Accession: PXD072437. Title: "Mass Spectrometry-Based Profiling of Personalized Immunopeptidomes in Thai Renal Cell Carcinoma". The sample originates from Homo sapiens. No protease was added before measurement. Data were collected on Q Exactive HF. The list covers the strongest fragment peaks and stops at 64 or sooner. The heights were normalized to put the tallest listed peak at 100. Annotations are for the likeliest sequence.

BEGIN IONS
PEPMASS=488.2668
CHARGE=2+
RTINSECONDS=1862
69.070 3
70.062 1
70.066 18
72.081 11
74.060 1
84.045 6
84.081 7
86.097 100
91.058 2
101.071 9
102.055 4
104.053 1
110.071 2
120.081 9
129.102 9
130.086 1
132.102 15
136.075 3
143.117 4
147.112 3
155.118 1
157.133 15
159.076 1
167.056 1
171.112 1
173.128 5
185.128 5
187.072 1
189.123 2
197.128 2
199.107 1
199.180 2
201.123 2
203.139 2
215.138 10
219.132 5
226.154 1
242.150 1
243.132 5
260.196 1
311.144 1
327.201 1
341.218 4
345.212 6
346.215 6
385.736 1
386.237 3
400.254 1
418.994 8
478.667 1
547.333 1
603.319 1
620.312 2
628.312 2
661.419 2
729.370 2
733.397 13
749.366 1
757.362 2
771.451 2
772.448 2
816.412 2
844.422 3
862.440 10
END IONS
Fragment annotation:
- immonium P, 70.066
- immonium E-H2O, 84.045
- immonium L/I, 86.097
- immonium E, 102.055
- immonium F, 120.081
- y1, 132.102
- y2-H2O, 171.112
- y2, 189.123
- a2, 215.138
- b2, 243.132
- b5, 603.319
- y7, 733.397
- b8, 844.422
- y8, 862.440
Match: IEFRGPSGL
Certainty: 98%
Other possibilities: nothing close
Modifications: none
Explained intensity: 56%
Cleavages seen: 5 of 8
Precursor neutral mass: 974.519 Da
Stretches of unproven order: F3-G5, P6-S7